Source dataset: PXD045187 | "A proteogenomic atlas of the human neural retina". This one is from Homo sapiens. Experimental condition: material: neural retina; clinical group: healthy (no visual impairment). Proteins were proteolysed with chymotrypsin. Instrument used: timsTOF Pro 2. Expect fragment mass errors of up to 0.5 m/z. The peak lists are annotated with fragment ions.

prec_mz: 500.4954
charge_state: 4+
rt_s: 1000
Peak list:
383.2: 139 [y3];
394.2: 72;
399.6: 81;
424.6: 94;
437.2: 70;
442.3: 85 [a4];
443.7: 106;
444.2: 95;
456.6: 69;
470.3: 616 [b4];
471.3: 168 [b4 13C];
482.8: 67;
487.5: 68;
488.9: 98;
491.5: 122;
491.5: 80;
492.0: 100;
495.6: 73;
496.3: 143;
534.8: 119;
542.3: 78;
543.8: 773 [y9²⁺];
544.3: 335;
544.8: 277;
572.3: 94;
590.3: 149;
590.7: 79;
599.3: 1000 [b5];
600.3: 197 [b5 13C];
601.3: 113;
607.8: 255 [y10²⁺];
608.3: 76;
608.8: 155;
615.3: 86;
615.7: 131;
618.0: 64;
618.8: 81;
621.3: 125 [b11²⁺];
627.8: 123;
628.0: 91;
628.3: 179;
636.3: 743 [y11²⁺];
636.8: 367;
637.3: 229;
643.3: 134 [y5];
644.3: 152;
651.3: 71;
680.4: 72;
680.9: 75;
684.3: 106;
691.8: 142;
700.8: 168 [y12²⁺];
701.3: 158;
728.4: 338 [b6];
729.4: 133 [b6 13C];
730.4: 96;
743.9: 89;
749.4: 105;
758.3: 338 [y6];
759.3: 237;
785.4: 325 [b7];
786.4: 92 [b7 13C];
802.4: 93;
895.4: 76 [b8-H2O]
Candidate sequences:
* ARLEEEGQSLKDEMARH - 99%
Mods: none; Elemental formula: C81H135N27O30S; Theoretical neutral mass: 1997.9589 Da; Mass error: -3.2 ppm; Matched intensity: 51%; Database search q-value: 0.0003; Protein: Glial fibrillary acidic protein (GFAP, P14136); Protein positions: 329-345; Organism: Homo sapiens; Specificity: one end was not made by the enzyme